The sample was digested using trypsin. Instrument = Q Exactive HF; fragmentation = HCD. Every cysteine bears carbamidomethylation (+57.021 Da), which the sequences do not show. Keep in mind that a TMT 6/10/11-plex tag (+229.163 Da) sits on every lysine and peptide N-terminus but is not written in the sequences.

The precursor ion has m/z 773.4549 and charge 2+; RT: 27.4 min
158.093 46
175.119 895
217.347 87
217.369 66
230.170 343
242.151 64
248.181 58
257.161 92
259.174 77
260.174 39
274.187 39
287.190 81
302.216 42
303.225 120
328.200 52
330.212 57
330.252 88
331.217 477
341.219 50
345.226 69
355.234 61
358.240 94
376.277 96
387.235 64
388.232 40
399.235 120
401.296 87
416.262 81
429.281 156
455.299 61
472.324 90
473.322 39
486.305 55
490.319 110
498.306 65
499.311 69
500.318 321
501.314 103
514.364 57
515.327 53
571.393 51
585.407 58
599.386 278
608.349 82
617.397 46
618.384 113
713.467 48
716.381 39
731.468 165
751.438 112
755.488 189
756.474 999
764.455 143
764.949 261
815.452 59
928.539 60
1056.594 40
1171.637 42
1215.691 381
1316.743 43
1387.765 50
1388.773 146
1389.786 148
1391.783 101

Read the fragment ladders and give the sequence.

The precursor appears at m/z 773.4549 with charge 2+; its neutral mass is 1544.895 Da.

y series from the C-terminal end, starting value H2O + H+ (19.018):
y1 376.277: +357.259 = K(+229.16)
y2 490.319: +114.042 = N
y3 618.384: +128.065 = Q
y4 731.468: +113.084 = L/I
y ion 1215.691: +484.223 = a stretch that the mass alone does not identify
Gap between the last y ion and the whole peptide (MH+): 330.21 = T with the terminal +229.16

b series read N-terminus first; origin at a proton (1.007):
b1 331.217: +330.210 = T with the terminal +229.16
b ion 716.381: +385.164 = a stretch that the mass alone does not identify
b ion 815.452: +99.071 = V
b ion 928.539: +113.087 = L/I
b ion 1056.594: +128.055 = Q
Step from the last b ion to MH+ less water: 471.30 = possibly K(+229.16) + N

Together the steps give T{385.164}VLQNK, with each open stretch written as its mass. I and L are not distinguished.

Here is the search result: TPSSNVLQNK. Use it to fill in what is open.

- PSSN: calculated 385.160, observed 385.164
Whole peptide: calculated 1544.893 Da, measured 1544.895.

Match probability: 99%
Peaks accounted for: tag ion 230.170 | a1 303.225 | b1 331.217 | int. VLQ 341.219 | y1 376.277 | y2 490.319 | y9²⁺ 608.349 | y3 618.384 | b5 716.381 | y4 731.468 | precursor-H2O²⁺ 764.455 | precursor-NH3²⁺ 764.949 | b6 815.452 | b7 928.539 | b8 1056.594 | y9 1215.691